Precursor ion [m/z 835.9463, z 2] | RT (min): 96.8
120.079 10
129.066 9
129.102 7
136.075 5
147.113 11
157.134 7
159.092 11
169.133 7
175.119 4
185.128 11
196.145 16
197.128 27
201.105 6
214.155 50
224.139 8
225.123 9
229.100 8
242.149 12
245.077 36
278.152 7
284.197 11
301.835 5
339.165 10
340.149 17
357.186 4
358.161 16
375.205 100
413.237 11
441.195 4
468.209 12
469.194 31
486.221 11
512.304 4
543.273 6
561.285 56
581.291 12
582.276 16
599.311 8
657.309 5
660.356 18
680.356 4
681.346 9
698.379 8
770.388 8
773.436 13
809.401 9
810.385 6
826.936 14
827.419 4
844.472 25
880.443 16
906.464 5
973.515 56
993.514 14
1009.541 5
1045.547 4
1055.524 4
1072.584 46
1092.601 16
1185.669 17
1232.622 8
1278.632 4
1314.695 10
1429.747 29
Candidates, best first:
1. QIDELVEAIVWPMK (confidence 0.99)
Monoisotopic mass: 1669.8749 Da
Precursor mass error: +1.9 ppm
Share of listed intensity explained: 86%
Cleavages seen: 12 of 13
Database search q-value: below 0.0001
Protein match: 26S proteasome regulatory subunit 6A (SMACR_07333, A0A8S8ZH55)
Position in protein: 215-228
Organism: Sordaria macrospora
Order taken from the database: Q1-I2
Peak assignments: 375.21 (y3) | 973.52 (y8) | 561.29 (y4) | 214.16 (a2) | 1072.58 (y9) | 245.08 (int. DE) | 469.19 (b4-NH3) | 1429.75 (y12) | 844.47 (y7) | 660.36 (y5) | 1185.67 (y10) | 340.15 (b3-NH3) | 358.16 (int. IDE) | 1092.60 (b10-H2O) | 582.28 (b5-NH3) | 880.44 (b8-H2O) | 826.94 (parent-H2O^2) | 993.51 (b9-H2O) | 773.44 (y6) | 581.29 (b5-H2O) | 468.21 (b4-H2O) | 242.15 (b2) | 284.20 (int. AIV) | 185.13 (int. AI) | 486.22 (b4) | 147.11 (y1) | 159.09 (imm(W)) | 413.24 (int. LVEA) | 1314.70 (y11) | 339.17 (b3-H2O) | 225.12 (b2-NH3) | 809.40 (b7-H2O) | 681.35 (b6-NH3) | 229.10 (int. PM) | 599.31 (b5) | 698.38 (b6) | 224.14 (b2-H2O) | 157.13 (int. AI-CO) | 278.15 (y2) | 129.10 (y1-H2O) | 810.39 (b7-NH3) | 543.27 (y4-H2O) | 201.11 (int. PM-CO) | 827.42 (b7) | 680.36 (b6-H2O)

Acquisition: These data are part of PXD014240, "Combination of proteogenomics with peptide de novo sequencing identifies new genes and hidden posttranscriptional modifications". Origin (species): Sordaria macrospora. Sample details: strain: R19027 (wild type); genotype: wild type; genome: PRJNA391581; material: mycelium; time: 7 days; medium: BMM liquid medium; method: trypsin digestion, pH 8. The peptides result from digestion with trypsin.